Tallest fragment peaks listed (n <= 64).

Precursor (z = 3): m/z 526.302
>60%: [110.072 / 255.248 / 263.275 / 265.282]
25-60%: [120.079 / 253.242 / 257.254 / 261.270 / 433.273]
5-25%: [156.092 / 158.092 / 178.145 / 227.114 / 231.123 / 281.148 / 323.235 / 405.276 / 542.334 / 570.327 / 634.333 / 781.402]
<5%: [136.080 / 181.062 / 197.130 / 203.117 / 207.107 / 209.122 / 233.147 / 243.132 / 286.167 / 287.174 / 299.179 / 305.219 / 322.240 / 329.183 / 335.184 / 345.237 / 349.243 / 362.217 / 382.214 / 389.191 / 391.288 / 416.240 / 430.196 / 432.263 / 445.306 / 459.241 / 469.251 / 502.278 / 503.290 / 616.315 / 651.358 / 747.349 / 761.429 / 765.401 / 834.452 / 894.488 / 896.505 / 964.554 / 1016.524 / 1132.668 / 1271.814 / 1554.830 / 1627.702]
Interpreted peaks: 503.290 y4, 634.333 y5 +M, 781.402 y6 +F, 894.488 y7 +L, 382.214 y9^3+ +HL, 433.273 b1 +[TMTpro]-Q, 570.327 b2 +H, 158.092 y1-NH3, 616.315 y5-H2O, 405.276 a1, 542.334 a2, 329.183 SQI internal, 110.072 immonium H, 120.079 immonium F
Proposed peptides:
1) [TMTpro]-QHLLFMSQIR, secure, 99%
Monoisotopic mass: 1575.8880 Da | Bond coverage: 6 of 9 | Protein's organism: Cricetulus griseus | Neutral mass: 1575.884 Da

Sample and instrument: Organism: Cricetulus griseus. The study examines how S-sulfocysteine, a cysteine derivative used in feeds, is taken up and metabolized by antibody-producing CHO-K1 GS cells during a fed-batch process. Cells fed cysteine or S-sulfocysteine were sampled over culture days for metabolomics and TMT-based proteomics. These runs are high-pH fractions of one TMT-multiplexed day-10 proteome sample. The sample: run type: fraction series; strain: CHO-K1 GS; material: cells; extract: tryptic peptides, high pH reversed-phase fraction; fraction: fraction 4. Proteins were subjected to digestion with trypsin. Instrument used: timsTOF Pro.